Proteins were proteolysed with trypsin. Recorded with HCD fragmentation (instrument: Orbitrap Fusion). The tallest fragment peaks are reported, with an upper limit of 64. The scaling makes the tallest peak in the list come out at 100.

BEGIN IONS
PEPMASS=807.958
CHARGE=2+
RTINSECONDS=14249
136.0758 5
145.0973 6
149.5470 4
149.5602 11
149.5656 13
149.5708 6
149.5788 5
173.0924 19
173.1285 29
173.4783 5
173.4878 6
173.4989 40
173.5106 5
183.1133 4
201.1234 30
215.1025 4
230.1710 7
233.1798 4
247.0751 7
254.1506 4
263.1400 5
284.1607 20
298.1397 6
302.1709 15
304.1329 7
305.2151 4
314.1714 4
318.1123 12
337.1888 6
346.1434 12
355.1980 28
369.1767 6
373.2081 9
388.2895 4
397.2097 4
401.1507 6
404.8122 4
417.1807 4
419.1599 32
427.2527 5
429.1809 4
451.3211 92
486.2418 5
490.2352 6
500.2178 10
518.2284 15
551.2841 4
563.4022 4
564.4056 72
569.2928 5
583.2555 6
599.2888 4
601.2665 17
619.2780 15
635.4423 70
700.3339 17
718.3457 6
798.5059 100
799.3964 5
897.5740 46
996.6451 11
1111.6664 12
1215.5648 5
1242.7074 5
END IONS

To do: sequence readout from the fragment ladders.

The precursor at m/z 807.958 with charge 2+ has a neutral mass of 1613.901 Da.

y ladder, starting at 19.018 for water plus a proton, read from the C-terminus:
y1 451.3211: +432.3033 = K(+304.21)
y2 564.4056: +113.0845 = L/I
y3 635.4423: +71.0367 = A
y4 798.5059: +163.0636 = Y
y5 897.5740: +99.0681 = V
y6 996.6451: +99.0711 = V
y7 1111.6664: +115.0213 = D
y8 1242.7074: +131.0410 = M
Step from the last y ion to MH+: 372.20 = a gap of unknown composition

b series (read from the N-terminus; start 1.007, a proton):
b2 201.1234: +200.1161 = a gap that may be L/I + S, or T + V (this step gives no order)
b3 302.1709: +101.0475 = T
b4 373.2081: +71.0372 = A
b6 619.2780: +246.0699 = a gap that may be D + M (this step gives no order)
b7 718.3457: +99.0677 = V

From these steps alone: {200.1161}TAMDVVYALK[TMTpro]. Mass does not tell L from I, so L stands for either.

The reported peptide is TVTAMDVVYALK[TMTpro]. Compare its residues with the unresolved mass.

The gap of 200.1161 is TV, calculated 200.116.
Calculated mass 1613.902 Da; observed 1613.901 Da.

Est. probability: 99%
Ions assigned:
  136.08 imm. Y
  145.10 int(TA-CO)
  173.09 int(TA)
  173.13 a2
  183.11 b2-H2O
  201.12 b2
  215.10 int(DV)
  247.08 int(MD)
  263.14 int(VY)
  284.16 b3-H2O
  302.17 b3
  304.13 int(TAM)
  305.22 intact tag
  314.17 int(DVV)
  318.11 int(AMD)
  346.14 int(MDV)
  355.20 b4-H2O
  373.21 b4
  417.18 int(AMDV)
  419.16 int(TAMD)
  451.32 y1
  486.24 b5-H2O
  564.41 y2
  601.27 b6-H2O
  619.28 b6
  635.44 y3
  700.33 b7-H2O
  718.35 b7
  798.51 y4
  799.40 b8-H2O
  897.57 y5
  996.65 y6
  1111.67 y7
  1242.71 y8